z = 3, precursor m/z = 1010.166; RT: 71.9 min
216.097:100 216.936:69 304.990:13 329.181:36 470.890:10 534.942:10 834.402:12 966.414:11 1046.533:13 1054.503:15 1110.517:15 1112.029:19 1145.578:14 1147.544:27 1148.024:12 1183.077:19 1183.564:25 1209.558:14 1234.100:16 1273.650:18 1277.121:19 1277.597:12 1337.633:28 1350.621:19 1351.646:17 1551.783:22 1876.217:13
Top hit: SQIFSTAADNQNTVTIQVFEGERPM[Oxidation]TK
Assignment confidence: leaning, 80%
Alternatives: SQIFSTAADNQNTVTIQVFEGERP[Oxidation]MTK - doubtful, 5%
Assignments under the best match: 216.097 b2; 329.181 b3; 834.402 y7; 1110.517 y9; 1112.029 y19²⁺; 1147.544 y20²⁺; 1183.077 y21²⁺; 1273.650 y11-CH4SO; 1277.121 y23²⁺; 1277.597 b12; 1337.633 y11; 1551.783 y13

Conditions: The protein sample was treated with trypsin for digestion. The spectra come from Q Exactive HF-X, and fragmentation was by HCD.